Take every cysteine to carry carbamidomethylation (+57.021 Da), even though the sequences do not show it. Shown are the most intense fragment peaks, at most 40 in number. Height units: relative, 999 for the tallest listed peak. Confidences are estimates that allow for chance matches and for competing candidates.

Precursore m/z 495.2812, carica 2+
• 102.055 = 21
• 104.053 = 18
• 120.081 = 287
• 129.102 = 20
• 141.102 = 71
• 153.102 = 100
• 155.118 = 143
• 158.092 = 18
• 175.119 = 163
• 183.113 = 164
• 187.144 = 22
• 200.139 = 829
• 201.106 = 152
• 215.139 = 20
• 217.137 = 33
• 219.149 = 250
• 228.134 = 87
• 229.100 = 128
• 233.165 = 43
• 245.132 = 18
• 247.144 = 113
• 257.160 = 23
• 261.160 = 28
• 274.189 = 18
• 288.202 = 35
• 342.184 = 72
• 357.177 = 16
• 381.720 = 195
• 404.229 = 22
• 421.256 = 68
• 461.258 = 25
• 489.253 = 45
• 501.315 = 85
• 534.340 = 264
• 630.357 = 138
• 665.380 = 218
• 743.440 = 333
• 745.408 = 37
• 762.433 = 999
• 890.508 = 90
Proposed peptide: NIPMLFVR - firm, 99%
PTMs: none
Formula: C46H76N12O10S
Monoisotopic mass: 988.5528 Da
Cleavages seen: 6 of 7
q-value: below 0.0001
Protein: U6 snRNA-associated Sm-like protein LSm3 (LSM3, P62310)
Protein positions: 81-88
Protein's organism: Homo sapiens
Marked peaks:
- 175.119: y1 +R
- 274.189: y2 +V
- 421.256: y3 +F
- 534.340: y4 +L
- 665.380: y5 +M
- 762.433: y6 +P
- 381.720: y6++
- 228.134: b2 +NI
- 158.092: y1-NH3
- 257.160: y2-NH3
- 404.229: y3-NH3
- 745.408: y6-NH3
- 200.139: a2
- 201.106: internal-PM-CO
- 217.137: internal-ML-CO
- 229.100: internal-PM
- 233.165: internal-LF-CO
- 245.132: internal-ML
- 261.160: internal-LF
- 342.184: internal-IPM
- 489.253: internal-PMLF
- 104.053: M immonium
- 120.081: F immonium
Looks chimeric with: VFLENVIR [z=2] - b2 247.144, y2 288.202, y4 501.315, y5 630.357, y6 743.440, y7 890.508

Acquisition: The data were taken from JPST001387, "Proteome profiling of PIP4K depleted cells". The origin of the sample is Homo sapiens. Sample details: strain: U2OS; material: cells. Proteins were proteolysed with trypsin. Instrument for these spectra: Q Exactive.